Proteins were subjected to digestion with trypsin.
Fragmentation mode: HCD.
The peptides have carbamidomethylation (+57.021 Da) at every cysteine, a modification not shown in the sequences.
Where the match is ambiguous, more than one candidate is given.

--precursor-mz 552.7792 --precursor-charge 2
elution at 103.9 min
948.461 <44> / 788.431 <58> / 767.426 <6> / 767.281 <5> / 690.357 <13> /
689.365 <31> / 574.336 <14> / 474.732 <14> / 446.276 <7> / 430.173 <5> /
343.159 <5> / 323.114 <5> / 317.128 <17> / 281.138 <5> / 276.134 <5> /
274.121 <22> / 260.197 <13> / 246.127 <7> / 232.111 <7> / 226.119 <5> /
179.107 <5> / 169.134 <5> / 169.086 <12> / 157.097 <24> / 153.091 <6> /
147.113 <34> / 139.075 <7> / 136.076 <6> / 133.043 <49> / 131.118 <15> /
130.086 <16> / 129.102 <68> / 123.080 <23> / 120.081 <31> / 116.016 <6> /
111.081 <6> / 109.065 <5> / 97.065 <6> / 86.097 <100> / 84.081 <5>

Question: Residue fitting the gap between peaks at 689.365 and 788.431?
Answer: Delta = 99.066; match: valine (V) (residue mass 99.068).

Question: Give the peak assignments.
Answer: 147.113 y1 +K | 260.197 y2 +L | 446.276 y3 +W | 574.336 y4 +Q | 689.365 y5 +D | 788.431 y6 +V | 948.461 y7 +C | 474.732 y7(2+) | 157.097 b1 +(+43.01)-L | 317.128 b2 +C | 130.086 y1-NH3 | 129.102 a1 | 343.159 int. VDQ | 430.173 int. DQW | 84.081 imm K-NH3 | 86.097 imm L/I | 133.043 imm C(cam)

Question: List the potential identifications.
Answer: (+43.01)-LCVDQWLK [high, 99%]

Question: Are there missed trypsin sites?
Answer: Zero missed sites.

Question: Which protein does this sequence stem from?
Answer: E3 SUMO-protein ligase ZNF451 (ZNF451, Q9Y4E5), residues 132 to 139.

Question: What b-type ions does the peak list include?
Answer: b1 and b2.